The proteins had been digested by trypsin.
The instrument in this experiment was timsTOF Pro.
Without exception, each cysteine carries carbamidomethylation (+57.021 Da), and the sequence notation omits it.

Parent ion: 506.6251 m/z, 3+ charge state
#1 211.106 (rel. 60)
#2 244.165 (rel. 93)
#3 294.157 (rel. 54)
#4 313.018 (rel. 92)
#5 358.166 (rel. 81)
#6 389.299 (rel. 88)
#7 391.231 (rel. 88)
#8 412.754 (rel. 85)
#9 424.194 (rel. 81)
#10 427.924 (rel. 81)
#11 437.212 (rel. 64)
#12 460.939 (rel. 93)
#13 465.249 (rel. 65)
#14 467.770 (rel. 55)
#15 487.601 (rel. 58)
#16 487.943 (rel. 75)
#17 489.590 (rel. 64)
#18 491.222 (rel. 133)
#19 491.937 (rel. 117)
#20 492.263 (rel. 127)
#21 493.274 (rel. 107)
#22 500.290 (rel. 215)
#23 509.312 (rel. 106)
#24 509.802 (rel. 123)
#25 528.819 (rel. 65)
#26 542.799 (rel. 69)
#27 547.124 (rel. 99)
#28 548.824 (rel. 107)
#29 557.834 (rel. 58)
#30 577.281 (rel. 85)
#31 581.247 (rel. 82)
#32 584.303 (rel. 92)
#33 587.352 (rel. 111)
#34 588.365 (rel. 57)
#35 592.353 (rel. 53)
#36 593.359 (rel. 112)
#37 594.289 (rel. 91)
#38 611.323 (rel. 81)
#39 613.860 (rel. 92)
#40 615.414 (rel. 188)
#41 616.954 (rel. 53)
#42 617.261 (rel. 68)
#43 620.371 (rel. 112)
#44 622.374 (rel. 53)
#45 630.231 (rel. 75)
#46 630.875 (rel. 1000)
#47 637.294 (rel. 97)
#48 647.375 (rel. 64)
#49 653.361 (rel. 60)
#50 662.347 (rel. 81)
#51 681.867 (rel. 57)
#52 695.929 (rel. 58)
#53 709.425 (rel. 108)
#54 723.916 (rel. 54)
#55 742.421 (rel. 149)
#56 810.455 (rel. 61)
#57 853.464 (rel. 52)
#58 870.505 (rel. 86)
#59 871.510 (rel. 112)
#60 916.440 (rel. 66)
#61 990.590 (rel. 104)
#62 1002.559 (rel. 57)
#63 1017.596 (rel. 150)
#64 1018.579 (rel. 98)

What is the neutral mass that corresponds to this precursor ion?
Multiplying (m/z − 1.00728) by 3 gives a neutral mass of 1516.853 Da.

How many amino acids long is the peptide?
It has 13 residues.

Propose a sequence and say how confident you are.
AWSVARLSQKFPK - 99%

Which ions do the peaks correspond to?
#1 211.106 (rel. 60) [unknown]
#2 244.165 (rel. 93) [y2]
#3 294.157 (rel. 54) [unknown]
#4 313.018 (rel. 92) [unknown]
#5 358.166 (rel. 81) [unknown]
#6 389.299 (rel. 88) [unknown]
#7 391.231 (rel. 88) [y3]
#8 412.754 (rel. 85) [unknown]
#9 424.194 (rel. 81) [unknown]
#10 427.924 (rel. 81) [unknown]
#11 437.212 (rel. 64) [unknown]
#12 460.939 (rel. 93) [unknown]
#13 465.249 (rel. 65) [unknown]
#14 467.770 (rel. 55) [unknown]
#15 487.601 (rel. 58) [unknown]
#16 487.943 (rel. 75) [unknown]
#17 489.590 (rel. 64) [unknown]
#18 491.222 (rel. 133) [unknown]
#19 491.937 (rel. 117) [unknown]
#20 492.263 (rel. 127) [unknown]
#21 493.274 (rel. 107) [unknown]
#22 500.290 (rel. 215) [unknown]
#23 509.312 (rel. 106) [unknown]
#24 509.802 (rel. 123) [unknown]
#25 528.819 (rel. 65) [y9-H2O++]
#26 542.799 (rel. 69) [unknown]
#27 547.124 (rel. 99) [unknown]
#28 548.824 (rel. 107) [unknown]
#29 557.834 (rel. 58) [unknown]
#30 577.281 (rel. 85) [unknown]
#31 581.247 (rel. 82) [unknown]
#32 584.303 (rel. 92) [unknown]
#33 587.352 (rel. 111) [y10++]
#34 588.365 (rel. 57) [unknown]
#35 592.353 (rel. 53) [unknown]
#36 593.359 (rel. 112) [unknown]
#37 594.289 (rel. 91) [unknown]
#38 611.323 (rel. 81) [unknown]
#39 613.860 (rel. 92) [unknown]
#40 615.414 (rel. 188) [unknown]
#41 616.954 (rel. 53) [unknown]
#42 617.261 (rel. 68) [unknown]
#43 620.371 (rel. 112) [unknown]
#44 622.374 (rel. 53) [y11-NH3++]
#45 630.231 (rel. 75) [unknown]
#46 630.875 (rel. 1000) [y11++]
#47 637.294 (rel. 97) [unknown]
#48 647.375 (rel. 64) [y5]
#49 653.361 (rel. 60) [b6-H2O]
#50 662.347 (rel. 81) [unknown]
#51 681.867 (rel. 57) [unknown]
#52 695.929 (rel. 58) [unknown]
#53 709.425 (rel. 108) [unknown]
#54 723.916 (rel. 54) [y12++]
#55 742.421 (rel. 149) [unknown]
#56 810.455 (rel. 61) [unknown]
#57 853.464 (rel. 52) [b8-H2O]
#58 870.505 (rel. 86) [unknown]
#59 871.510 (rel. 112) [unknown]
#60 916.440 (rel. 66) [unknown]
#61 990.590 (rel. 104) [unknown]
#62 1002.559 (rel. 57) [unknown]
#63 1017.596 (rel. 150) [unknown]
#64 1018.579 (rel. 98) [unknown]

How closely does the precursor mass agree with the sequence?
Calc. m/z 506.6244, error +1.3 ppm.